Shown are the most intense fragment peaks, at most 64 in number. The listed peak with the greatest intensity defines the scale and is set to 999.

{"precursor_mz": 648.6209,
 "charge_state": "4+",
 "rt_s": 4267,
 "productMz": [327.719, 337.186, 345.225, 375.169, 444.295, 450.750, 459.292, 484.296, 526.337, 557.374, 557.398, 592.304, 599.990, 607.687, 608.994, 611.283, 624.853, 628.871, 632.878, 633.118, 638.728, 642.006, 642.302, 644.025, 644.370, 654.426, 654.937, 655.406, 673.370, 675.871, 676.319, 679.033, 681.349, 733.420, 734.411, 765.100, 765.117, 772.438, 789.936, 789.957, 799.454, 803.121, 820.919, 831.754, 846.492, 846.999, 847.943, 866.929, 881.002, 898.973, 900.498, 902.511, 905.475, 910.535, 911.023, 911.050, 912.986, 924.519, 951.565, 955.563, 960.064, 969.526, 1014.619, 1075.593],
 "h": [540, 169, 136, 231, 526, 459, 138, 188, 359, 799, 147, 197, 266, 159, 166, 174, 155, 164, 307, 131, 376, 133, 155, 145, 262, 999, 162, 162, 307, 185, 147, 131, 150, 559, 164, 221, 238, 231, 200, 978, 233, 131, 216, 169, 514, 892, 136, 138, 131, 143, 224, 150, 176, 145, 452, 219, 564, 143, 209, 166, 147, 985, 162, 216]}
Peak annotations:
y6^2 327.719
b6^2 337.186
y3 345.225
internal M[Oxidation]VQ 375.169
y4 444.295
b8^2 450.750
b5 526.337
y5 557.374
b15^3 608.994
precursor-17^4 644.370
y6 654.426
b6 673.370
b17^3 679.033
y12^2 733.420
y20^3 765.100
b7 772.438
y13^2 789.957
y14^2 846.492
y14^2 M+1 846.999
b8 900.498
y15^2 910.535
b15^2 912.986
y16-17^2 951.565
y16^2 960.064
b16^2 969.526
Putative IDs:
1. [Carbamidomethyl]-KIVGAM[Oxidation]VQIITYRDYLPLVLGR (unlikely)
2. K[Carbamidomethyl]IVGAM[Oxidation]VQIITYRDYLPLVLGR (unlikely)

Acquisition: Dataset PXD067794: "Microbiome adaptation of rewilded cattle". In terms of species, the sample is from Bos taurus. Recorded for this sample: material: feces; setting: rewilded free-ranging herd, forest and coastal foraging; extract: microbial cell protein, in-gel tryptic digest. The peptides come from proteins digested with trypsin. Spectra from timsTOF Pro.